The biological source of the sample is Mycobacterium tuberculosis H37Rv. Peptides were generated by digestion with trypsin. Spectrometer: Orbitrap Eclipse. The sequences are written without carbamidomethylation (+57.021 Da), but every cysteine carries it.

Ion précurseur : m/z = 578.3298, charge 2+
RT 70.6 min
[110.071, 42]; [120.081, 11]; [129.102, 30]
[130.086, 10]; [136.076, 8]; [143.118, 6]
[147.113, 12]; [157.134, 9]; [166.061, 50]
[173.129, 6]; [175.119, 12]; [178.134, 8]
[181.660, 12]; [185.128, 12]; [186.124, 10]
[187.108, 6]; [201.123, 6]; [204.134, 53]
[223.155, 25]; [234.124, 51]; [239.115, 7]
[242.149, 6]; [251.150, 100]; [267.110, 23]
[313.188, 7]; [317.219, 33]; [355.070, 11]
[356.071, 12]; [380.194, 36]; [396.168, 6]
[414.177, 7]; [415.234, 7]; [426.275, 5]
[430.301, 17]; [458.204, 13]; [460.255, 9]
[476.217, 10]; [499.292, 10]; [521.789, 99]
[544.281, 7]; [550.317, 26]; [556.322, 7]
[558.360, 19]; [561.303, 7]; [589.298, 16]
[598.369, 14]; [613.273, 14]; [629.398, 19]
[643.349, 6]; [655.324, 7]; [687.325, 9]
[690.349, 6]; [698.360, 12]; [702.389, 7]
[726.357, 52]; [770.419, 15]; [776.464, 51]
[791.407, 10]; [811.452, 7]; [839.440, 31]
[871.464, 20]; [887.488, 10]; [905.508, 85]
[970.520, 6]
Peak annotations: 110.07: imm. H, 120.08: imm. F, 129.10: y1-H2O, 130.09: y1-NH3, 147.11: y1, 157.13: int AL-CO, 185.13: int AL, 186.12: y2-H2O, 187.11: y2-NH3, 204.13: y2, 223.16: a2, 239.12: int HE-CO, 242.15: int GAL, 251.15: b2, 267.11: int HE, 313.19: int AGAL, 317.22: y3, 380.19: b3, 396.17: int HEF-H2O, 414.18: int HEF, 430.30: y4, 521.79: y10 2+, 558.36: y6, 629.40: y7, 655.32: b6, 698.36: a7, 726.36: b7, 776.46: y8, 839.44: b8, 887.49: y9-H2O, 905.51: y9
Rank 1: IHEFAGALLGK (0.99)
Mods: none; Elemental formula: C54H86N14O14; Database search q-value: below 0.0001; Residues whose order the peaks leave open: none